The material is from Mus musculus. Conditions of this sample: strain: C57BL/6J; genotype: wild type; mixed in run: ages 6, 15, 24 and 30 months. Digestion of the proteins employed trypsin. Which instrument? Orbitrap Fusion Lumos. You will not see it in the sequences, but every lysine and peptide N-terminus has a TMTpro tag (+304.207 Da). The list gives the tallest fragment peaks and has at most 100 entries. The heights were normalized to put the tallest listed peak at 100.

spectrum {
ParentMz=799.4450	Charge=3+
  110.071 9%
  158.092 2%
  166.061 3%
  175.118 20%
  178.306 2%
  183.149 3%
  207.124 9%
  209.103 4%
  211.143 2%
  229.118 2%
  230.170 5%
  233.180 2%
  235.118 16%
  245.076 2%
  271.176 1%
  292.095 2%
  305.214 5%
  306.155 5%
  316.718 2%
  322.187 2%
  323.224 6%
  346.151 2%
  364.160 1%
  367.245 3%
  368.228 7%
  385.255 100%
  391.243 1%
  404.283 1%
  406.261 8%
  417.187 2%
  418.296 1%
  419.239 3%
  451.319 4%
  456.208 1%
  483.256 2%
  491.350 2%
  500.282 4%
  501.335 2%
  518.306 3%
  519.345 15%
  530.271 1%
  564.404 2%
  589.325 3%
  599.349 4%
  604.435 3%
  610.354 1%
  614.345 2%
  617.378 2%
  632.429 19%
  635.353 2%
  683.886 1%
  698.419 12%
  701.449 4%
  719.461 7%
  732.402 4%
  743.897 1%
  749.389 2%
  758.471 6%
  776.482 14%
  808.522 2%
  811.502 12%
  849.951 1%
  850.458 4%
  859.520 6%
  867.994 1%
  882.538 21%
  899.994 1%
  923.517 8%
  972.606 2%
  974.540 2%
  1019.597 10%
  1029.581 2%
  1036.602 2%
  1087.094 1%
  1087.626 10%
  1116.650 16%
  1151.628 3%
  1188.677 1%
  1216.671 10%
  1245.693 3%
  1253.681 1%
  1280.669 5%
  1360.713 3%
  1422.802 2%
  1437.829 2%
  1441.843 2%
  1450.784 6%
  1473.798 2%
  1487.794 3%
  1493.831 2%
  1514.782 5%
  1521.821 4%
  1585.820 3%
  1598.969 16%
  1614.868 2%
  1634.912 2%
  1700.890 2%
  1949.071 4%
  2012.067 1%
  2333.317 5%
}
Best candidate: TLISGM[Oxidation]IDEPHAIVVDPLR, 99%
Calculated monoisotopic mass: 2395.3106 Da; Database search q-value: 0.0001; From protein: Prolow-density lipoprotein receptor-related protein 1 (Lrp1, Q91ZX7); Species: Mus musculus; Observed mass: 2395.313 Da; Residues whose order the peaks leave open: P17-L18
Fragment annotation: 175.118 y1, 385.255 y3, 500.282 y4, 599.349 y5, 698.419 y6, 811.502 y7, 882.538 y8, 1019.597 y9, 1116.650 y10, 1245.693 y11, 1360.713 y12, 1473.798 y13, 406.261 b1, 519.345 b2, 632.429 b3, 719.461 b4, 776.482 b5, 923.517 b6, 1036.602 b7, 1151.628 b8, 1280.669 b9, 1514.782 b11, 1585.820 b12, 849.951 b13^2+, 2012.067 b16, 158.092 y1-NH3, 271.176 y2-NH3, 367.245 y3-H2O, 368.228 y3-NH3, 483.256 y4-NH3, 614.345 y11-H2O^2+, 1700.890 y16-CH4SO, 501.335 b2-H2O, 701.449 b4-H2O, 758.471 b5-H2O, 859.520 b6-CH4SO, 972.606 b7-CH4SO, 1087.626 b8-CH4SO, 1216.671 b9-CH4SO, 1450.784 b11-CH4SO, 1521.821 b12-CH4SO, 1634.912 b13-CH4SO, 491.350 a2, 604.435 a3, 183.149 internal PL-CO, 207.124 internal PH-CO, 209.103 internal HA, 211.143 internal PL, 229.118 internal ID, 235.118 internal PH, 245.076 internal DE, 292.095 internal SGM[Oxidation], 306.155 internal PHA, 322.187 internal HAI, 346.151 internal EPH-H2O, 364.160 internal EPH, 419.239 internal PHAI, 518.306 internal PHAIV, 617.378 internal PHAIVV, 110.071 immonium H, 305.214 cleaved tag